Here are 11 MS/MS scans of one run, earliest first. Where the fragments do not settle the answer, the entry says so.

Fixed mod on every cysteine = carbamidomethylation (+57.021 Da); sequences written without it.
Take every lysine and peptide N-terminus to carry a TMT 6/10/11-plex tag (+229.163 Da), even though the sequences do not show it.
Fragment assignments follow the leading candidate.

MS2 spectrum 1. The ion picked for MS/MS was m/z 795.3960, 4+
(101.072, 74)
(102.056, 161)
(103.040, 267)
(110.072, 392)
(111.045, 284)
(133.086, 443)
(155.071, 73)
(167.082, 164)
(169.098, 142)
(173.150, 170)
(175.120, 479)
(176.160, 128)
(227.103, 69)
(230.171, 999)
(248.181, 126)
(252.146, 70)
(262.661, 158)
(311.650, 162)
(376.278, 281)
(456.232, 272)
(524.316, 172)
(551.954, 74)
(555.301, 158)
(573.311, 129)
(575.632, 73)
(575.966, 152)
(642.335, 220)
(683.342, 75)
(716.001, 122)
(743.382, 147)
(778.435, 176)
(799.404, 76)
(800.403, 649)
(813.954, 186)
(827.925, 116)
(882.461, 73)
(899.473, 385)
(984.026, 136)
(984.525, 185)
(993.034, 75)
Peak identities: 175.120 (y1 +R); 456.232 (y4 +GSH); 555.301 (y5 +V); 642.335 (y6 +S); 743.382 (y7 +T); 800.403 (y8 +G); 899.473 (y9 +V); 311.650 (b3-H3PO4^2); 110.072 (imm H); 230.171 (cleaved tag)
Candidate: S(ph)RS(ph)PLDKDAYAPSSSVVGTSVGSHR [55%]

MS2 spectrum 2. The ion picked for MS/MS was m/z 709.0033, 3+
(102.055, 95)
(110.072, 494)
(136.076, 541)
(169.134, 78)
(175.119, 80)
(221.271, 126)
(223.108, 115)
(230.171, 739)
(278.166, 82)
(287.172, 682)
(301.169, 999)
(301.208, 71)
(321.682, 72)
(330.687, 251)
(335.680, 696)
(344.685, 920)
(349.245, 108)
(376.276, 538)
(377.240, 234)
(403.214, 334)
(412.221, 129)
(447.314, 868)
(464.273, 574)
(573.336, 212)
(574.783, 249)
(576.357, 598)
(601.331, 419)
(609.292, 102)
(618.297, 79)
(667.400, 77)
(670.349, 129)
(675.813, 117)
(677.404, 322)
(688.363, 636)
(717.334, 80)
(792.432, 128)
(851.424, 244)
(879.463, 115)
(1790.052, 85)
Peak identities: 376.276 (y1 +K); 447.314 (y2 +A); 576.357 (y3 +E); 677.404 (y4 +T); 792.432 (y5 +D); 879.463 (y6 +S); 377.240 (b1 +F); 464.273 (b2 +S); 601.331 (b3 +H); 301.169 (b3^2); 688.363 (b4 +S); 344.685 (b4^2); 851.424 (b5 +Y); 670.349 (b4-H2O); 335.680 (b4-H2O^2); 574.783 (b8-H3PO4^2); 618.297 (b9-H3PO4^2); 675.813 (b10-H3PO4^2); 349.245 (a1); 573.336 (a3); 102.055 (imm E); 110.072 (imm H); 136.076 (imm Y); 230.171 (cleaved tag)
Candidate: FSHSYLS(ph)DSDTEAK [98%]

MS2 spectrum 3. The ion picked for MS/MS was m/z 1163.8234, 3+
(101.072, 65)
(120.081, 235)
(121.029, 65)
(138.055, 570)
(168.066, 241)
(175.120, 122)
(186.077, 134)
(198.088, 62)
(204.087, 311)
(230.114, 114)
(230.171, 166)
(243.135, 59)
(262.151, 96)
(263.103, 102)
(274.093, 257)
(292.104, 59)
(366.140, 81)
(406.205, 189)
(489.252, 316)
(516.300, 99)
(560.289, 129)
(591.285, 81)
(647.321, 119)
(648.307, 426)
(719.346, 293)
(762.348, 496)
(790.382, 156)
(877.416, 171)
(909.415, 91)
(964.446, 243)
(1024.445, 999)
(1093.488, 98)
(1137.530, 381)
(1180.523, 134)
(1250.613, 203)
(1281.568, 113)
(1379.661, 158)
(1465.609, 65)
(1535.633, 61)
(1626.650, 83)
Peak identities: 175.120 (y1 +R); 262.151 (y2 +S); 406.205 (y4 +GS); 591.285 (y6 +GQ); 648.307 (y7 +G); 719.346 (y8 +A); 790.382 (y9 +A); 877.416 (y10 +S); 964.446 (y11 +S); 1093.488 (y12 +E); 1180.523 (y13 +S); 1281.568 (y14 +T); 489.252 (b3 +GSD); 560.289 (b4 +A); 647.321 (b5 +S); 762.348 (b6 +D); 909.415 (b7 +F); 1024.445 (b8 +D); 1137.530 (b9 +L); 1250.613 (b10 +L); 1379.661 (b11 +E); 230.114 (int(TQ)); 243.135 (int(LE)); 263.103 (int(DF)); 101.072 (imm Q); 120.081 (imm F); 230.171 (cleaved tag)
Candidate: GSDASDFDLLETQS(ph)ACSDTSESSAAGGQGSSR [40%]; or GSDASDFDLLETQSACS(ph)DTSESSAAGGQGSSR [35%]; or GSDASDFDLLET(ph)QSACSDTSESSAAGGQGSSR [20%]
Positional isomers that this scan does not fully resolve.

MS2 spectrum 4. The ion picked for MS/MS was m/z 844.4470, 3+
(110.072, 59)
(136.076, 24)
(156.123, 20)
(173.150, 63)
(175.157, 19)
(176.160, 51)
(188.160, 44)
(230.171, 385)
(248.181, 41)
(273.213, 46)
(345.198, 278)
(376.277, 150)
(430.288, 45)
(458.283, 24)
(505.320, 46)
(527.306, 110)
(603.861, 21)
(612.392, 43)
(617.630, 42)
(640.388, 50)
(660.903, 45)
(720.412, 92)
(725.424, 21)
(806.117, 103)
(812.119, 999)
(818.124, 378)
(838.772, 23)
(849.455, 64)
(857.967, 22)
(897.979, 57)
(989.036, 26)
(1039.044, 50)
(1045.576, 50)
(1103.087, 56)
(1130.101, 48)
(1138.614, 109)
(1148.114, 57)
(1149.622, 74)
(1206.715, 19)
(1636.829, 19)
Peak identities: 376.277 (y1 +K); 505.320 (y2 +E); 720.412 (y4 +SQ); 849.455 (y5 +E); 1206.715 (y6 +K); 603.861 (y6^2); 345.198 (b1 +D); 458.283 (b2 +I); 527.306 (b3-H3PO4); 640.388 (b4-H3PO4); 430.288 (a2); 838.772 (precursor-NH3^3); 230.171 (cleaved tag)
Candidate: DIS(ph)ISEEEIKESQEK [90%]; or DISIS(ph)EEEIKESQEK [5%]
Positional isomers that this scan does not fully resolve.

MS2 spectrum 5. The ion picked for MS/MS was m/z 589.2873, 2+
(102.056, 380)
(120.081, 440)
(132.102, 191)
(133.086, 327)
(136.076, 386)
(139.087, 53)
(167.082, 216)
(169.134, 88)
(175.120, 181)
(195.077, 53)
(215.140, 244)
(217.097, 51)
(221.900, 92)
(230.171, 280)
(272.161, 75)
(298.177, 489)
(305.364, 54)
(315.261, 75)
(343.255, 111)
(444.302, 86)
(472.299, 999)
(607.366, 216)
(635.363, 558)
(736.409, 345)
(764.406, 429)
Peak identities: 132.102 (y1 +L); 343.255 (b1 +L); 472.299 (b2 +E); 635.363 (b3 +Y); 764.406 (b4 +E); 215.140 (y2-H3PO4); 315.261 (a1); 444.302 (a2); 607.366 (a3); 736.409 (a4); 102.056 (imm E); 136.076 (imm Y); 230.171 (cleaved tag)
Candidate: LEYETT(ph)L [90%]; or LEYET(ph)TL [10%]
Positional isomers that this scan does not fully resolve.

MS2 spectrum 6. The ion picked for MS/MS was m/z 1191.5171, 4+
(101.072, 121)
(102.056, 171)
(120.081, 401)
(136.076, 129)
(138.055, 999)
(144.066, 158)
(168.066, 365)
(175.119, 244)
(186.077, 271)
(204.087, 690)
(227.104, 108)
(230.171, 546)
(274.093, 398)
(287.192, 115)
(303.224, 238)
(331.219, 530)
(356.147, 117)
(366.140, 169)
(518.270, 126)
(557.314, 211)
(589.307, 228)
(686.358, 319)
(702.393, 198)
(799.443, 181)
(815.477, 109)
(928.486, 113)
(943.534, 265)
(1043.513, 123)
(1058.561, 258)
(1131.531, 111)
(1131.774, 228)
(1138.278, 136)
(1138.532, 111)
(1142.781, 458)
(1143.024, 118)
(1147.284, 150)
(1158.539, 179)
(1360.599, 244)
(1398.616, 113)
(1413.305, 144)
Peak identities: 175.119 (y1 +R); 518.270 (y5); 589.307 (y6 +A); 702.393 (y7 +I); 815.477 (y8 +L); 943.534 (y9 +Q); 1058.561 (y10 +D); 331.219 (b1 +T); 557.314 (b3 +PE); 686.358 (b4 +E); 799.443 (b5 +L); 928.486 (b6 +E); 1043.513 (b7 +D); 1158.539 (b8 +D); 1360.599 (b10 +SD); 303.224 (a1); 227.104 (int(PE)); 356.147 (int(PEE)); 101.072 (imm Q); 102.056 (imm E); 120.081 (imm F); 136.076 (imm Y); 230.171 (cleaved tag)
Candidate: TPEELEDDSDFEQEDYDVRS(ph)RTS(ph)VQTEDDQLIAGQSAR [15%]; or TPEELEDDSDFEQEDYDVRSRTS(ph)VQT(ph)EDDQLIAGQSAR [10%]; or TPEELEDDSDFEQEDYDVRS(ph)RTSVQT(ph)EDDQLIAGQSAR [10%]; or TPEELEDDSDFEQEDY(ph)DVRSRTS(ph)VQTEDDQLIAGQSAR [10%]
Positional isomers that this scan does not fully resolve.

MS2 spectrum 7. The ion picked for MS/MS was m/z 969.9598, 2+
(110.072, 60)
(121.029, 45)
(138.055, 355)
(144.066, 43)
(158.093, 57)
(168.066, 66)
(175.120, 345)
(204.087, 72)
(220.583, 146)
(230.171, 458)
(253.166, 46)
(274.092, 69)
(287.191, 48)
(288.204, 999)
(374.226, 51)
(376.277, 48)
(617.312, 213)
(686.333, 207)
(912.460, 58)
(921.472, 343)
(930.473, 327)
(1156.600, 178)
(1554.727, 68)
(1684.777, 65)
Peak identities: 175.120 (y1 +R); 288.204 (y2 +L); 287.191 (b1 +G); 374.226 (b2 +S); 617.312 (b4 +QD); 158.093 (y1-NH3); 686.333 (b5-H3PO4); 230.171 (cleaved tag)
Candidate: GSQDS(ph)PENELGLDLR [90%]

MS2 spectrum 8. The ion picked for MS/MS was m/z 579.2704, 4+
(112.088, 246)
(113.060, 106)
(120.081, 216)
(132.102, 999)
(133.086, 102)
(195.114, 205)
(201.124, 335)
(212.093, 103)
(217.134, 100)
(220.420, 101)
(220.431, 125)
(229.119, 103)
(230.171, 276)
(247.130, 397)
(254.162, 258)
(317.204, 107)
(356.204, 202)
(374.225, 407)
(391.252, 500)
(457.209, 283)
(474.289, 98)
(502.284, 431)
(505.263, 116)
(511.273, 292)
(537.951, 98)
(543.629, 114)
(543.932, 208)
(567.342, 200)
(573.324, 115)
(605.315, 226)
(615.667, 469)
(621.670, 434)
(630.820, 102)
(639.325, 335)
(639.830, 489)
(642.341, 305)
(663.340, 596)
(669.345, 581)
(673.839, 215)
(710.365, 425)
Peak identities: 132.102 (y1 +L); 247.130 (y2 +D); 317.204 (b1 +S); 374.225 (b2 +G); 502.284 (b3 +Q); 573.324 (b4 +A); 229.119 (y2-H2O); 642.341 (b5-H3PO4); 474.289 (a3); 457.209 (int(PPFD)); 710.365 (int(PRPPFD)); 112.088 (imm R-NH3); 120.081 (imm F); 230.171 (cleaved tag)
Candidate: SGQAS(ph)PSRPES(ph)PRPPFDL [60%]; or SGQAS(ph)PS(ph)RPESPRPPFDL [25%]
Positional isomers that this scan does not fully resolve.

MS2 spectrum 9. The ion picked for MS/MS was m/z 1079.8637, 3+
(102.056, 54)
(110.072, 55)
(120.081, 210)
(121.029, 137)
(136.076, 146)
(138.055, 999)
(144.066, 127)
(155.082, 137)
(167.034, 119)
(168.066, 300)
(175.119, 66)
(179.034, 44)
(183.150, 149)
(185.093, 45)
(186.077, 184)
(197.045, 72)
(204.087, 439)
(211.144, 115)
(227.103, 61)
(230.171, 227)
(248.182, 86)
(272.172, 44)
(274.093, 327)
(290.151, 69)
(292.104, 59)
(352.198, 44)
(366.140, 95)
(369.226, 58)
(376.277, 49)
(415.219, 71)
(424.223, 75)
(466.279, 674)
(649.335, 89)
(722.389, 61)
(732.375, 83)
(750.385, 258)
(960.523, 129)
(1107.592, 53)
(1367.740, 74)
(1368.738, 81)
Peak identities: 175.119 (y1 +R); 272.172 (y2 +P); 369.226 (y3 +P); 466.279 (y4 +P); 649.335 (b5); 750.385 (b6 +T); 960.523 (b8 +PL); 1107.592 (b9 +F); 352.198 (y3-NH3); 1367.740 (y13-H3PO4); 732.375 (b6-H2O); 722.389 (a6); 120.081 (imm F); 136.076 (imm Y); 230.171 (cleaved tag); 1368.738 (y13-H3PO4 iso1)
Candidate: TSSGSTPLFSSSSPGYPLTSGTVYT(ph)PPPR [25%]; or TSSGSTPLFSSSSPGYPLTS(ph)GTVYTPPPR [15%]; or TSSGSTPLFSSSS(ph)PGYPLTSGTVYTPPPR [10%]; or TSSGSTPLFSSSSPGYPLT(ph)SGTVYTPPPR [10%]
Positional isomers that this scan does not fully resolve.

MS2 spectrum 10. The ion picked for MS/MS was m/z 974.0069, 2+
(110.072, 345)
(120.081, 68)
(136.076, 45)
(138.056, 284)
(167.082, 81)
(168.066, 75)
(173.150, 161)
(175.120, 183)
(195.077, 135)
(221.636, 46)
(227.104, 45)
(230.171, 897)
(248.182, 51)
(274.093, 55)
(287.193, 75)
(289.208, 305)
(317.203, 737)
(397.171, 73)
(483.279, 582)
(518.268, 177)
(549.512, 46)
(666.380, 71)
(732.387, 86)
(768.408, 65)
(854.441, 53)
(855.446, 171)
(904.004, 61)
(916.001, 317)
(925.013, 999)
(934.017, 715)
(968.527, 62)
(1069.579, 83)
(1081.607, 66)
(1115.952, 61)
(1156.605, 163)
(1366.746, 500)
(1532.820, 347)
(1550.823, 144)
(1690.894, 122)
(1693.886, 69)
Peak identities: 175.120 (y1 +R); 518.268 (y6); 768.408 (y8 +HL); 855.446 (y9 +S); 968.527 (y10 +L); 1069.579 (y11 +T); 1156.605 (y12 +S); 1366.746 (y14 +PI); 317.203 (b1 +S); 1532.820 (y16-H3PO4); 483.279 (b3-H3PO4); 1081.607 (b9-H3PO4); 666.380 (b11-H3PO4^2); 289.208 (a1); 925.013 (precursor-H3PO4^2); 110.072 (imm H); 230.171 (cleaved tag)
Candidate: SPS(ph)PISTLSHLAGSAGR [90%]; or S(ph)PSPISTLSHLAGSAGR [10%]
Positional isomers that this scan does not fully resolve.

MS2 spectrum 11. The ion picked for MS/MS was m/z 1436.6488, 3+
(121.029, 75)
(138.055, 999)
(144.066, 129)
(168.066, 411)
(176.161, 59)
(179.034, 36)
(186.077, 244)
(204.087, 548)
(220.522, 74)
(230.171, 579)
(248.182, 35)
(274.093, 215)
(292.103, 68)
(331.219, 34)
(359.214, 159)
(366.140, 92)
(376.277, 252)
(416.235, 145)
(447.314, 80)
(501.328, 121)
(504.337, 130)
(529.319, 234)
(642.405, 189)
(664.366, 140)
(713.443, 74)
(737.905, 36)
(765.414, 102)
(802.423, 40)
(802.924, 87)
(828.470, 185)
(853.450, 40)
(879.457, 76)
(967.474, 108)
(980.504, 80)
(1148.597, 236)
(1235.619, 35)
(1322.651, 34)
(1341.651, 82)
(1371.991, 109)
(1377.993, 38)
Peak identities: 376.277 (y1 +K); 447.314 (y2 +A); 504.337 (y3 +G); 664.366 (y4 +C); 765.414 (y5 +T); 879.457 (y6 +N); 980.504 (y7 +T); 1148.597 (y9 +PA); 1235.619 (y10 +S); 1322.651 (y11 +S); 359.214 (b1 +E); 416.235 (b2 +G); 529.319 (b3 +I); 642.405 (b4 +L); 713.443 (b5 +A); 828.470 (b6 +D); 737.905 (b9^2 +CEK); 802.423 (b10^2 +E); 967.474 (b13-H3PO4^2); 331.219 (a1); 501.328 (a3); 230.171 (cleaved tag)
Candidate: EGILADCEKETCS(ph)PVS(ph)EGEEFSSPATNTCGAK [60%]; or EGILADCEKET(ph)CSPVS(ph)EGEEFSSPATNTCGAK [10%]; or EGILADCEKETCS(ph)PVSEGEEFS(ph)SPATNTCGAK [10%]; or EGILADCEKETCS(ph)PVSEGEEFSS(ph)PATNTCGAK [10%]
Positional isomers that this scan does not fully resolve.

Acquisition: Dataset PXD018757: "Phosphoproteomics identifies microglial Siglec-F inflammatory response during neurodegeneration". Organism: Mus musculus. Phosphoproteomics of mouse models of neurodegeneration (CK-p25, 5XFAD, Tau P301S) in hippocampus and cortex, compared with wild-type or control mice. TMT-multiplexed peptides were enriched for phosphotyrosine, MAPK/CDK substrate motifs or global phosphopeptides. Recorded for this sample: method: TMT labelled, phosphopeptide enrichment, LC-MS/MS. The proteins were cleaved with trypsin. Fragmentation mode: HCD.